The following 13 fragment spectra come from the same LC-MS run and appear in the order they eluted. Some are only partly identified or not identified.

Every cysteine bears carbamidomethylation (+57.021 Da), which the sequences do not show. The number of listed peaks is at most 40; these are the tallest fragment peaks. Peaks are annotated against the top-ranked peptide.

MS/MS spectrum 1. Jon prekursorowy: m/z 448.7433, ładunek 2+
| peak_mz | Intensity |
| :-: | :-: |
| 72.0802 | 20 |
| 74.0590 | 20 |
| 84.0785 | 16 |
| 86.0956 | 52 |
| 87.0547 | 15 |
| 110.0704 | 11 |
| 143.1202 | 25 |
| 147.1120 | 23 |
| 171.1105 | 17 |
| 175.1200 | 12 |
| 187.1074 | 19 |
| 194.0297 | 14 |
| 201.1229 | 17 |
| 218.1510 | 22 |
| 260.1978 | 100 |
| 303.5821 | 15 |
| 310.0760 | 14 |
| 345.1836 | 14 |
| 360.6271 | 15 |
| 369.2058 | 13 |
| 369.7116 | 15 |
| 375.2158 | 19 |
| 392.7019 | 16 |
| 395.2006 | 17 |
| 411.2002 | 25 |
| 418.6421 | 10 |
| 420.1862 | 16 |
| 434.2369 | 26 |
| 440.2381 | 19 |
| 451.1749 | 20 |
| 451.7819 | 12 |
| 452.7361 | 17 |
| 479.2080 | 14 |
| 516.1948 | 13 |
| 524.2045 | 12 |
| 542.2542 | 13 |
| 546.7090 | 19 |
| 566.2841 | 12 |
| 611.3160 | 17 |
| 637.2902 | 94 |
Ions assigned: Imm-V = 72.0802; Imm-L/I = 86.0956; Imm-H = 110.0704; a2 = 143.1202; y1 = 147.1120; b2 = 171.1105; y2 = 260.1978; precursor-NH3++ = 440.2381; b6 = 637.2902
Assignment: IGDHVDIK (more likely than not)

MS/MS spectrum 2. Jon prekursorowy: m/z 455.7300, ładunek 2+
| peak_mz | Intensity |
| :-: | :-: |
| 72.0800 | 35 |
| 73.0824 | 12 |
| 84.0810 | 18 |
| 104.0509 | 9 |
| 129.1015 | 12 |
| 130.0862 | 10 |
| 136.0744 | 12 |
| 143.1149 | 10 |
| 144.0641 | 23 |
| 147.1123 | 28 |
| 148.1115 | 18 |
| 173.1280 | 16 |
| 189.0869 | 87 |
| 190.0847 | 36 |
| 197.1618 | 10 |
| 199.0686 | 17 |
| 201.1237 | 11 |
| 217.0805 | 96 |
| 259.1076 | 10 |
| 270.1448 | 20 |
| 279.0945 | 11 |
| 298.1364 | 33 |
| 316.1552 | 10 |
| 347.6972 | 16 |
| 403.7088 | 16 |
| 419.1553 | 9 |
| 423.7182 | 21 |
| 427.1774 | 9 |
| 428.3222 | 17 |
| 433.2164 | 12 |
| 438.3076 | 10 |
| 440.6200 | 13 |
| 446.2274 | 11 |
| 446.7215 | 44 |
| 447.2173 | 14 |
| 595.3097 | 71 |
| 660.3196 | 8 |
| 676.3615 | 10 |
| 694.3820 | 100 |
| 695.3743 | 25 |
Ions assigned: Imm-V = 72.0800; Imm-K-NH3 = 84.0810; y1-H2O = 129.1015; y1-NH3 = 130.0862; Imm-Y = 136.0744; y1 = 147.1123; internal-TV-CO = 173.1280; a2 = 189.0869; b2-H2O = 199.0686; internal-TV = 201.1237; b2 = 217.0805; b3-H2O = 298.1364; b3 = 316.1552; y6++ = 347.6972; precursor-H2O++ = 446.7215; precursor-NH3++ = 447.2173; y5 = 595.3097; y6-H2O = 676.3615; y6 = 694.3820
Assignment: DTVYDAVK (highly likely)
Mass error: +1.2 ppm; Protein match: CBS domain-containing protein CBSX3 (L484_022685, W9R5S5)

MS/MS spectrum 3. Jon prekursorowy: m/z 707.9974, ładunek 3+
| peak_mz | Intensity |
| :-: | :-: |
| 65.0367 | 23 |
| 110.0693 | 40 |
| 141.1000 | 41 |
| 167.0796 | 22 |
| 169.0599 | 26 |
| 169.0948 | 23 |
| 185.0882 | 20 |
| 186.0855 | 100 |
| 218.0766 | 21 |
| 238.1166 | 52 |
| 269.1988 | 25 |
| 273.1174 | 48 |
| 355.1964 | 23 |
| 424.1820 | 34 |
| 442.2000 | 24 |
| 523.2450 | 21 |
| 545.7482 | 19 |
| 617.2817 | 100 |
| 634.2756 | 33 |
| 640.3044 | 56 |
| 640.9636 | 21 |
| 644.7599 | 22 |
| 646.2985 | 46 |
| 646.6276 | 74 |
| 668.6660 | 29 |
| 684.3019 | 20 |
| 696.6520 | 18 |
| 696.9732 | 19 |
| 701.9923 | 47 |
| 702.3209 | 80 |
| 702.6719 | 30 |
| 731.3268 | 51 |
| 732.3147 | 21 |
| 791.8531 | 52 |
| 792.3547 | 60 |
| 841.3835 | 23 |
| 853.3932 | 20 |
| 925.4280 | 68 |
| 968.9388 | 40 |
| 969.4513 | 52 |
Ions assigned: Imm-H = 110.0693; internal-PA-CO = 141.1000; b2-NH3 = 169.0599; internal-PA = 169.0948; b2 = 186.0855; b3 = 273.1174; internal-SPAV = 355.1964; b5-NH3 = 424.1820; b6-NH3 = 523.2450; y5 = 634.2756; y18+++ = 646.2985; y18+++ M+1 = 646.6276; precursor-H2O+++ = 701.9923; precursor-NH3+++ = 702.3209; y6 = 731.3268; y14++ = 791.8531; y14++ M+1 = 792.3547; y15++ = 841.3835; y17++ = 925.4280; y18++ = 968.9388
Assignment: ANSPAVSIDGHENVPENDEK (highly likely)
Mass error: +4.4 ppm; Protein match: Vignain (L484_018940, W9RJW0)

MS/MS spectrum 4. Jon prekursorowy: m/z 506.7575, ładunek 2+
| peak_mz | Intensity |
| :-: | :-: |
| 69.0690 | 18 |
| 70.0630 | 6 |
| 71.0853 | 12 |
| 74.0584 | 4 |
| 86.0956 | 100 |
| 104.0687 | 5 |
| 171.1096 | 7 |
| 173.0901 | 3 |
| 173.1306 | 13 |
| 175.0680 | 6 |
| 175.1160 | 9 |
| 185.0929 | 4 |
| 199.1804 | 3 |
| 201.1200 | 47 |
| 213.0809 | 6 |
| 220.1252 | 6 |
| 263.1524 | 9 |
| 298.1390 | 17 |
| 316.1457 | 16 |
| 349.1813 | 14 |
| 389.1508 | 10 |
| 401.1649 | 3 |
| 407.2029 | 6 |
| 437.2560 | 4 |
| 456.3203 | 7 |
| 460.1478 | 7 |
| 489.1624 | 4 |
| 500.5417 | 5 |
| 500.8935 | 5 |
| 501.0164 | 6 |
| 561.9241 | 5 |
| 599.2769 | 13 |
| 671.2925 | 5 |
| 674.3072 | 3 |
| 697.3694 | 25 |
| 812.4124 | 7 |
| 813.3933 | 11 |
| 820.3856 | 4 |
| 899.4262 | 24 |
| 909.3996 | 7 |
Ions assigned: Imm-P = 70.0630; Imm-L/I = 86.0956; y1 = 175.1160; b2 = 201.1200; b3-H2O = 298.1390; b3 = 316.1457; y5++ = 349.1813; b7-H2O = 820.3856
Assignment: ISDPYYVR (almost certain)
Mass error: -2.1 ppm

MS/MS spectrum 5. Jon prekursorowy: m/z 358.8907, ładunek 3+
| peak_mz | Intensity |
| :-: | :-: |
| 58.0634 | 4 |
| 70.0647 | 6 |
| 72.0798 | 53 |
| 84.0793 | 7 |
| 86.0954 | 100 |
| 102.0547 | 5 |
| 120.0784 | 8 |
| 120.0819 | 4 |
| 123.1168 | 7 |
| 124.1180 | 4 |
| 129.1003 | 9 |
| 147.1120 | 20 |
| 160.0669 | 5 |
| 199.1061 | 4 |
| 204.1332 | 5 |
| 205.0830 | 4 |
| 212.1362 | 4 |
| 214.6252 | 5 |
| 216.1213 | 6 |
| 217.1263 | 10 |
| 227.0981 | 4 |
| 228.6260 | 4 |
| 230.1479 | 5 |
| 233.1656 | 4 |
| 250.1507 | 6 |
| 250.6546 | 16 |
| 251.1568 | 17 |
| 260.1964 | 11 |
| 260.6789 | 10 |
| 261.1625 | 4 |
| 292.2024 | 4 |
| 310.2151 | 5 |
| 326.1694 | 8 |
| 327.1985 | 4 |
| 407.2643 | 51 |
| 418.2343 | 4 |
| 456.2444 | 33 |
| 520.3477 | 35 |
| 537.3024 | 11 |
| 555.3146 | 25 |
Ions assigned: Imm-P = 70.0647; Imm-V = 72.0798; Imm-K-NH3 = 84.0793; Imm-L/I = 86.0954; Imm-E = 102.0547; Imm-F = 120.0819; y1-H2O = 129.1003; y1 = 147.1120; internal-TP = 199.1061; y3++ = 204.1332; b2-H2O = 212.1362; b4++ = 228.6260; b2 = 230.1479; y2 = 260.1964; y4++ = 260.6789; y5++ = 310.2151; internal-PEV = 326.1694; b3 = 327.1985; y3 = 407.2643; b4 = 456.2444; y4 = 520.3477; b5-H2O = 537.3024; b5 = 555.3146
Assignment: KTPEVIFLK (almost certain)
Mass error: +1.7 ppm; Protein match: Thioredoxin H-type 1 (L484_021898, W9S3Z3)

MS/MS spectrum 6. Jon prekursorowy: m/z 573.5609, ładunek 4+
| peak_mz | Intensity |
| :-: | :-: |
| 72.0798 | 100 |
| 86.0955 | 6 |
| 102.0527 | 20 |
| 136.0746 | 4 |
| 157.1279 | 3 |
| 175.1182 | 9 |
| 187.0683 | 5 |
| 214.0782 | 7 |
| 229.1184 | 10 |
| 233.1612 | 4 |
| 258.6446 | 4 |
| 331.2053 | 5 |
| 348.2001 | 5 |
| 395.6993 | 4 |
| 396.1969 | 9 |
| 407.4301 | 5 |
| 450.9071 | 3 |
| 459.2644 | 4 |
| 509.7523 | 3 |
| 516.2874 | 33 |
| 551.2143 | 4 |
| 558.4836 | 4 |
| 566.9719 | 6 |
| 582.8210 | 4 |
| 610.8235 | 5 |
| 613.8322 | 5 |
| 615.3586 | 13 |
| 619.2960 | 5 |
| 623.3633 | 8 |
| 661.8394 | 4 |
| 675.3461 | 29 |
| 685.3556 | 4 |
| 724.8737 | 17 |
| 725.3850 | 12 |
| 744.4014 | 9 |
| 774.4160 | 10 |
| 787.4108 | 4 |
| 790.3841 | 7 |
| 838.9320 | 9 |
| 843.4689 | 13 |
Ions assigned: Imm-V = 72.0798; Imm-L/I = 86.0955; y1 = 175.1182; internal-EV = 229.1184; y5++ = 258.6446; y3 = 331.2053; internal-PHI = 348.2001; y4 = 459.2644; y5 = 516.2874; b12++ = 610.8235; y6 = 615.3586; b5 = 623.3633; b13++ = 675.3461; b14++ = 724.8737; y7 = 744.4014; b15++ = 774.4160; b16++ = 838.9320; y8 = 843.4689
Assignment: KFPHIPGTDVAGEVVEVGQGVR (highly likely)
Mass error: +3.3 ppm; Protein match: Putative quinone-oxidoreductase-like protein (L484_015814, W9RLQ1)

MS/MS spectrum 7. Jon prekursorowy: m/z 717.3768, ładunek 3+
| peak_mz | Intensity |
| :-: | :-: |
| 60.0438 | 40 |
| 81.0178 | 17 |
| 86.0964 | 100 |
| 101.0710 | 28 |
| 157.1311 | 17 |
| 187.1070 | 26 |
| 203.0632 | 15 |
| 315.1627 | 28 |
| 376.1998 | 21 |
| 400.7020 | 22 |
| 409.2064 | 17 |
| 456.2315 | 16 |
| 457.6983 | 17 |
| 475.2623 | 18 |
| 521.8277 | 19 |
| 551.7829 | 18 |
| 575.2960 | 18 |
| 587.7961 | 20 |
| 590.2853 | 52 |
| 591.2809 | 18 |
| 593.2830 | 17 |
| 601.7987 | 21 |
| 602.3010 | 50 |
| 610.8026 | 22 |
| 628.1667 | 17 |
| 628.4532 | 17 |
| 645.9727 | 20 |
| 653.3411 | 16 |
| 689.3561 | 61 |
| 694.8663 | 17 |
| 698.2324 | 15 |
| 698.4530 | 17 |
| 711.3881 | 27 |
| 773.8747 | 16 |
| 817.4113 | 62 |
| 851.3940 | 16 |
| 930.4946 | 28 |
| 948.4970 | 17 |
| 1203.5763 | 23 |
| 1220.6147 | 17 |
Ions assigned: a1 = 60.0438; Imm-L/I = 86.0964; Imm-Q = 101.0710; internal-VS = 187.1070; b2 = 203.0632; internal-INS = 315.1627; y4 = 376.1998; y8-NH3++ = 400.7020; y8++ = 409.2064; y5 = 475.2623; b10++ = 575.2960; y6 = 590.2853; y12-NH3++ = 593.2830; y12++ = 601.7987; b11-NH3++ = 602.3010; b11++ = 610.8026; y7 = 689.3561; y8 = 817.4113; y9 = 930.4946; b8 = 948.4970; b11-NH3 = 1203.5763; b11 = 1220.6147
Assignment: SDLKDLYINSAIQVDVSGGR (highly likely)
Mass error: +3.3 ppm; Protein match: 40S ribosomal protein S7 (L484_019950, W9R7J6)

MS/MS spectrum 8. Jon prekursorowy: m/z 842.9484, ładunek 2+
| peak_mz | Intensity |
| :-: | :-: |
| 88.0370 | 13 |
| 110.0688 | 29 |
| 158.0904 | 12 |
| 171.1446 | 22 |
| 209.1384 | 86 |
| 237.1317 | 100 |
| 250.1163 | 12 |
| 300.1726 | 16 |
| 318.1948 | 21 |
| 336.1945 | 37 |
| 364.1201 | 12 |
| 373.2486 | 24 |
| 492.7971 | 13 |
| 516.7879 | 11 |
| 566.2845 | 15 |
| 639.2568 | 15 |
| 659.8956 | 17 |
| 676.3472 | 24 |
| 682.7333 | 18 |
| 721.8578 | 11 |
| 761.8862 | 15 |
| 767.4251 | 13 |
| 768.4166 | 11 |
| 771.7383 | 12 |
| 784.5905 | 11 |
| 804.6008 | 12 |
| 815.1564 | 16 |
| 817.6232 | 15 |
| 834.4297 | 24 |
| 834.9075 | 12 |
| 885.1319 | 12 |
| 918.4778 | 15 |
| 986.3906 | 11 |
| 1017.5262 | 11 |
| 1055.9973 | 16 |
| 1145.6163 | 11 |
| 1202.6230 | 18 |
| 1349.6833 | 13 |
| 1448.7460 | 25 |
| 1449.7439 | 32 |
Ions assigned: Imm-H = 110.0688; y1-NH3 = 158.0904; a2 = 209.1384; b2 = 237.1317; b3-H2O = 318.1948; y3 = 373.2486; y6 = 676.3472; b7 = 767.4251; precursor-NH3++ = 834.4297; y8 = 918.4778; y9 = 1017.5262; y10 = 1145.6163; y11 = 1202.6230; y12 = 1349.6833; y13 = 1448.7460; y13 M+1 = 1449.7439
Assignment: HVVFGQVLEGMDVVR (almost certain)
Mass error: +3.3 ppm; Protein match: Peptidyl-prolyl cis-trans isomerase (L484_017475, W9QW97)

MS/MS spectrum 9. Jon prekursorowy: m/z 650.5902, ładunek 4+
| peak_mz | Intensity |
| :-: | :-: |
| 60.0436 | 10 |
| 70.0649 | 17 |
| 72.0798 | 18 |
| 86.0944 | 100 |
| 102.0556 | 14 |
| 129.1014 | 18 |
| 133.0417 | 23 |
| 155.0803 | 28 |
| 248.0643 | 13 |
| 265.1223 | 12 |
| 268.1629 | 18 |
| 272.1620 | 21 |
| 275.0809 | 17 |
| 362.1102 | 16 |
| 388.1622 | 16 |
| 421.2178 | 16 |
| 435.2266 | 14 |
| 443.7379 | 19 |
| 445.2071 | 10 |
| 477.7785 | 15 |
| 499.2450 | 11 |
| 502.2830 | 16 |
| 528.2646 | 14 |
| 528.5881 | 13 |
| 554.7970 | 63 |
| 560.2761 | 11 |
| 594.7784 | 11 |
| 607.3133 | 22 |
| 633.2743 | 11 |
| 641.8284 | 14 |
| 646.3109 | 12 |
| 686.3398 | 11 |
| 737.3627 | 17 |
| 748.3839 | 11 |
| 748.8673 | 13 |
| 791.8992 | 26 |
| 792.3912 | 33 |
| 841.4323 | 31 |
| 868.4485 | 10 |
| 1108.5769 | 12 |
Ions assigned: Imm-S = 60.0436; Imm-P = 70.0649; Imm-V = 72.0798; Imm-L/I = 86.0944; a1 = 102.0556; Imm-C(cam) = 133.0417; internal-PG = 155.0803; internal-LPG = 268.1629; internal-CN = 275.0809; internal-SCN = 362.1102; internal-CNL = 388.1622; y7++ = 421.2178; b8-H2O++ = 443.7379; y13+++ = 499.2450; y14+++ = 528.2646; y10++ = 554.7970; y5 = 607.3133; b6-H2O = 686.3398; b13-H2O++ = 737.3627; y13++ = 748.3839; y14++ = 791.8992; y7 = 841.4323; y10 = 1108.5769
Assignment: ESKPVYISISCNLPGIPHPTFSR (about even)

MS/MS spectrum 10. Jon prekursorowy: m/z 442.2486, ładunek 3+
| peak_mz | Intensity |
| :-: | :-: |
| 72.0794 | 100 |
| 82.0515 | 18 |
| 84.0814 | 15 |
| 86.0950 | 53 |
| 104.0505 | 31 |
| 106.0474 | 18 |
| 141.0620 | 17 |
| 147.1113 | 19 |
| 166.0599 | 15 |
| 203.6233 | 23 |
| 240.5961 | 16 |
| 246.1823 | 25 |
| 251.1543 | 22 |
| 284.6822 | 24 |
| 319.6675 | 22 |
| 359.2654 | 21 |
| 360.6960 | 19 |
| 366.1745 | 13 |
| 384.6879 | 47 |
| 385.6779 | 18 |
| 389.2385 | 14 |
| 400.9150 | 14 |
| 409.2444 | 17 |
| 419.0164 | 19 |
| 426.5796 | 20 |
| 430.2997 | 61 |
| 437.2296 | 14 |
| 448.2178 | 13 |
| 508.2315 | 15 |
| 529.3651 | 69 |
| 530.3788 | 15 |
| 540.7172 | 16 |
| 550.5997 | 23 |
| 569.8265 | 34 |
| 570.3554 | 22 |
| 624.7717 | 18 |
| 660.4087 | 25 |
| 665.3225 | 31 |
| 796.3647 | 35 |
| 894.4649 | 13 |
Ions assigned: Imm-V = 72.0794; Imm-K-NH3 = 84.0814; Imm-L/I = 86.0950; Imm-M = 104.0505; y1 = 147.1113; y2 = 246.1823; y3 = 359.2654; internal-DIH = 366.1745; y4 = 430.2997; b8++ = 448.2178; y5 = 529.3651; y10++ = 569.8265; y6 = 660.4087; b6 = 665.3225; b7 = 796.3647
Assignment: ADIHDLMVAIVK (almost certain)
Mass error: +1.4 ppm; Protein match: glucan endo-1,3-beta-D-glucosidase (L484_025167, W9RJ06)

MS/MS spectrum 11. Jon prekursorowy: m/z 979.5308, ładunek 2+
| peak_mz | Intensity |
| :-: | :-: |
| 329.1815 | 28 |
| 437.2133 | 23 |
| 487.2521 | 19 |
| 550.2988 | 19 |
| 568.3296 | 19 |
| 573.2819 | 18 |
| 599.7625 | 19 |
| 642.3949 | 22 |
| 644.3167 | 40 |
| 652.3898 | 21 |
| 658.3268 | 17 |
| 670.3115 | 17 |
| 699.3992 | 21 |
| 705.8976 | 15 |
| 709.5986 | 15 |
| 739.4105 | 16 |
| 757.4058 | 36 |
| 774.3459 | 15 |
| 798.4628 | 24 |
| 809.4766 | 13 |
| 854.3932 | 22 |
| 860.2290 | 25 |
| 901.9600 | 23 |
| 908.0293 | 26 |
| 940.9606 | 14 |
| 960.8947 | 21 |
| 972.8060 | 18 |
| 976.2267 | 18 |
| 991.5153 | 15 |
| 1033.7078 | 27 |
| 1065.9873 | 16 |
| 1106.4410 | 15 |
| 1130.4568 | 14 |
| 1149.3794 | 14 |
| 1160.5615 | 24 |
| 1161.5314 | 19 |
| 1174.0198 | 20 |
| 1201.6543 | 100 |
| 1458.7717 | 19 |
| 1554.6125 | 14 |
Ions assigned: internal-SLGA = 329.1815; y9-H2O++ = 487.2521; b7 = 644.3167; b8 = 757.4058; y9 = 991.5153; y11 = 1201.6543; y14 = 1458.7717
Assignment: ALSEVSGIPLPYDSLGAIR (about even)

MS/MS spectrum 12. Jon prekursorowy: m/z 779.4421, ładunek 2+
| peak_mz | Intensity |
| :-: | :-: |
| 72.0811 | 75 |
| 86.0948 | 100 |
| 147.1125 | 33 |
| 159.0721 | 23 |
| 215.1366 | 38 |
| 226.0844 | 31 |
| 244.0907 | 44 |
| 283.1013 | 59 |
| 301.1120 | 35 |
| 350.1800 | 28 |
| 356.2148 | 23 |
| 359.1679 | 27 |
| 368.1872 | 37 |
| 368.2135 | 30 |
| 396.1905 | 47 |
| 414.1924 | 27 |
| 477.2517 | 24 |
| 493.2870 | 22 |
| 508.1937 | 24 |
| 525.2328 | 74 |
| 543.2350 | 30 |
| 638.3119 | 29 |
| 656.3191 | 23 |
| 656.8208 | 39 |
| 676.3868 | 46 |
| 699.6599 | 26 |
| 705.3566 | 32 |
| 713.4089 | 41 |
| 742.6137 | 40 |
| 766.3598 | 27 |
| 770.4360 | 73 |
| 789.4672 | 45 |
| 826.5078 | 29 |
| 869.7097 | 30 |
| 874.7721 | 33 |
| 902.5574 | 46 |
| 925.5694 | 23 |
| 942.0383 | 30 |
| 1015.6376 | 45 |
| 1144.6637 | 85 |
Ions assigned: Imm-V = 72.0811; Imm-L/I = 86.0948; y1 = 147.1125; b2-H2O = 226.0844; b2 = 244.0907; b3-H2O = 283.1013; b3 = 301.1120; internal-IEL = 356.2148; b4-H2O = 396.1905; b4 = 414.1924; b5-H2O = 525.2328; b5 = 543.2350; b6-H2O = 638.3119; b6 = 656.3191; y6 = 676.3868; precursor-H2O++ = 770.4360; y7 = 789.4672; y8 = 902.5574; y9 = 1015.6376; y10 = 1144.6637
Assignment: ENGIELILSTEIVK (almost certain)
Mass error: +2.3 ppm; Protein match: monodehydroascorbate reductase (NADH) (L484_013778, W9QI51)

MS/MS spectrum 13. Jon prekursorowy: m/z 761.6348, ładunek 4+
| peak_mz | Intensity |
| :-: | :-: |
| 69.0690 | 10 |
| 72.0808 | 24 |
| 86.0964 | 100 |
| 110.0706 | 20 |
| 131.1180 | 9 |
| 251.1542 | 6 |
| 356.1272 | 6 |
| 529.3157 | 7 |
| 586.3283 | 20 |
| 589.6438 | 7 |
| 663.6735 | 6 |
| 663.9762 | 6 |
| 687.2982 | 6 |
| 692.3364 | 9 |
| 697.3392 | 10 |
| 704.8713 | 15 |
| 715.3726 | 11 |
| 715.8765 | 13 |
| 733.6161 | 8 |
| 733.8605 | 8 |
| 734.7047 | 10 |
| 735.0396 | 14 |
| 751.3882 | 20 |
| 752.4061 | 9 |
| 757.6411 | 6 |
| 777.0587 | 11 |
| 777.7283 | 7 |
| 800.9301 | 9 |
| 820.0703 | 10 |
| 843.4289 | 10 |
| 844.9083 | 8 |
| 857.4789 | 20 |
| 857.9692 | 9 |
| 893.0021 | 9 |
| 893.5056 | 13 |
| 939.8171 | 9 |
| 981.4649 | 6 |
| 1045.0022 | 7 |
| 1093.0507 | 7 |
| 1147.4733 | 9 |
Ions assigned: Imm-V = 72.0808; Imm-L/I = 86.0964; Imm-H = 110.0706; y5 = 529.3157; y6 = 586.3283; y7 = 715.3726; y13++ = 715.8765; y14++ = 751.3882; b21+++ = 777.0587; y15++ = 800.9301; b22+++ = 820.0703; y8 = 843.4289; y16++ = 857.4789; y17++ = 893.0021; y17++ M+1 = 893.5056
Assignment: IDMGCHIDGFIAIVAHTHVLQEGPVTGR (highly likely)
Mass error: -2.2 ppm; Protein match: ERBB-3 BINDING PROTEIN 1 (L484_012024, W9R290)

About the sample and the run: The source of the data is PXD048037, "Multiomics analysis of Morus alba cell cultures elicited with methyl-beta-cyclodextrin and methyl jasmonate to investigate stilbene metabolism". The origin of the sample is Morus alba. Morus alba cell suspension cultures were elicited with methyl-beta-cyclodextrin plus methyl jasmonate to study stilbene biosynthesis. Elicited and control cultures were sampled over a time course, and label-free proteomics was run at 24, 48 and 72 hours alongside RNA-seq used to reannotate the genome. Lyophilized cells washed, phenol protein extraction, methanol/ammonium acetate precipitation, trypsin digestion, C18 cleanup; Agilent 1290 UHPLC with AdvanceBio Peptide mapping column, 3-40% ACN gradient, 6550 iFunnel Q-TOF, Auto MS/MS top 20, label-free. The sample: material: suspension culture cells; extract: total protein, phenol extraction, tryptic digest; treatment: control (unelicited); time: 24 h. Digestion enzyme: trypsin. MS instrument: 6550 iFunnel Q-TOF LC/MS | fragmentation: CID.